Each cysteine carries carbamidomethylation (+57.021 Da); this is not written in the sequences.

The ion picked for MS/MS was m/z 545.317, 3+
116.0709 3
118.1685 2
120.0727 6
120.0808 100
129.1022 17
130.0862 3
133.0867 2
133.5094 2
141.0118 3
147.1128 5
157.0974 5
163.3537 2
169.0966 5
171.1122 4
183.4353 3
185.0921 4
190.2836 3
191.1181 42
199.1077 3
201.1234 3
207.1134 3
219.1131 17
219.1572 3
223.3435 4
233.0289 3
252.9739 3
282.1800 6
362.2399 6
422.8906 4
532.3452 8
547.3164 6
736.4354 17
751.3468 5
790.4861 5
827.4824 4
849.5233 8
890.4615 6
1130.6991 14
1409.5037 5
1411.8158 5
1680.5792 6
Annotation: y1 147.1128; y3 362.2399; y5 532.3452; y7 736.4354; y8 849.5233; y11 1130.6991; b2 219.1131; y1-H2O 129.1022; y1-NH3 130.0862; a2 191.1181; int. SP-CO 157.0974; int. PA 169.0966; int. LG 171.1122; int. SP 185.0921; int. PT 199.1077; int. IS 201.1234; int. PAL 282.1800; immonium F 120.0808
Peptide: AFSPTPALLGFGISKK 0.90
Modified residues: none | Theoretical neutral mass: 1632.9239 Da | Explained intensity: 75% | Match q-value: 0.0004 | Protein: Tryptophan synthase alpha chain (trpA, P56141) | Location: 200-215 | Organism: Helicobacter pylori | Observed mass: 1632.929 Da | Order taken from the database: A1-F2, S3-T5, P6-L8, G10-F11, G12-I13, S14-K15

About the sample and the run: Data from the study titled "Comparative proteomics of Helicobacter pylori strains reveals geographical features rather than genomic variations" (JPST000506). Sample conditions: organism: Helicobacter pylori. The sample was digested using trypsin.